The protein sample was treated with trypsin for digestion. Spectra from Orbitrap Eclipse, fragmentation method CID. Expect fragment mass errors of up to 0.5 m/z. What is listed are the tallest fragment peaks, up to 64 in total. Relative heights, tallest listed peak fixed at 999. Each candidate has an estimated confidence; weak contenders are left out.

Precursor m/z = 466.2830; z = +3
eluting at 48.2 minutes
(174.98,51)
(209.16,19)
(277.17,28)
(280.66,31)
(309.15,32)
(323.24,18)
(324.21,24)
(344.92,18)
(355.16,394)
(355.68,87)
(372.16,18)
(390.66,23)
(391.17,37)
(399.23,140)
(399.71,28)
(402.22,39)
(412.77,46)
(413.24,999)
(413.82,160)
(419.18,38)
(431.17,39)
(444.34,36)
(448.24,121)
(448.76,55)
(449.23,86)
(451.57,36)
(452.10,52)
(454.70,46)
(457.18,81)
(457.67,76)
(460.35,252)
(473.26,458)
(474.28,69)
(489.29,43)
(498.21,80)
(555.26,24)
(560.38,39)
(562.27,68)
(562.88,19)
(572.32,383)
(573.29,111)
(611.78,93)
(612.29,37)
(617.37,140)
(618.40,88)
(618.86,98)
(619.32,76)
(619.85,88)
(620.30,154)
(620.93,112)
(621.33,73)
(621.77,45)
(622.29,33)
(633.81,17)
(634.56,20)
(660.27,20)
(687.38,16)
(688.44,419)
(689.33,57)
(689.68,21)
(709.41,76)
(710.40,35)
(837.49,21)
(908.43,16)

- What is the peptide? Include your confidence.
  [TMTpro]-ALAGAHVAQVR (confidence 99%)

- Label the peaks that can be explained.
  - 402.22: y3+
- 473.26: y4+
- 572.32: y5+
- 709.41: y6+
- 355.16: y6++
- 390.66: y7++
- 837.49: y8+
- 419.18: y8++
- 908.43: y9+
- 454.70: y9++
- 489.29: b2+
- 560.38: b3+
- 617.37: b4+
- 688.44: b5+
- 413.24: b6++
- 562.27: b9++
- 611.78: b10++
- 555.26: y5-NH3+
- 460.35: parent-H2O+++
- 474.28: y4+ iso1
- 573.29: y5+ iso1
- 689.33: b5+ iso1
- 710.40: y6+ iso1

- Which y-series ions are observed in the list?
  y3, y4, y5, y6, y7, y8 and y9.

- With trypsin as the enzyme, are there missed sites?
  No, none.

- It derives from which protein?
  Uncharacterized protein (KY5_6373, A0A291QI48), residues 124 to 134.

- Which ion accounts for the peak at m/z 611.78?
  Peak m/z 611.78 -> b10++: the first 10 residues (ALAGAHVAQV), charge 2+.